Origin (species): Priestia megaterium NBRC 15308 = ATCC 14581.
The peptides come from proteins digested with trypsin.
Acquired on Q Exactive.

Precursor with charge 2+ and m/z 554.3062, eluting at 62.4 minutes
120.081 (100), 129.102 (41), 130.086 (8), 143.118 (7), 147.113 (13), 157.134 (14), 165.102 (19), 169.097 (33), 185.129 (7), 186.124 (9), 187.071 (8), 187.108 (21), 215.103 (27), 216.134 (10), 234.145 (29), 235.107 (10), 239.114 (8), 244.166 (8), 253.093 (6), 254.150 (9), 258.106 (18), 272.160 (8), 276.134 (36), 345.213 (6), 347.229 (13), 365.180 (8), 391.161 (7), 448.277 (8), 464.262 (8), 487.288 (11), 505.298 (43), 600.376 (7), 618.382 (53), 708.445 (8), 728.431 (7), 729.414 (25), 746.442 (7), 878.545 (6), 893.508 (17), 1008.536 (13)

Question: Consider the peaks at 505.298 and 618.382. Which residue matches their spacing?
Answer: Taking the difference yields 113.084, in agreement with leucine or isoleucine (L/I), residue mass 113.084.

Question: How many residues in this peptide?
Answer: The peptide has 10 residues.

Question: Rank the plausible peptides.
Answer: VDFQIGTLSK
Estimated confidence: 99%

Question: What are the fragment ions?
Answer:
| m/z | ion |
|---|---|
| 120.081 | immonium F |
| 618.382 | y6 |
| 505.298 | y5 |
| 129.102 | y1-H2O |
| 276.134 | FQ internal |
| 234.145 | y2 |
| 215.103 | b2 |
| 729.414 | y7-NH3 |
| 187.108 | a2 |
| 893.508 | y8 |
| 147.113 | y1 |
| 1008.536 | y9 |
| 347.229 | y3 |
| 487.288 | y5-H2O |
| 216.134 | y2-H2O |
| 254.150 | IGT-H2O internal |
| 130.086 | y1-NH3 |
| 272.160 | IGT internal |
| 448.277 | y4 |
| 728.431 | y7-H2O |
| 391.161 | DFQ internal |
| 600.376 | y6-H2O |
| 746.442 | y7 |

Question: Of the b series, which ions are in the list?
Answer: b2.

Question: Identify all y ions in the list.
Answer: y1, y2, y3, y4, y5, y6, y7, y8 and y9.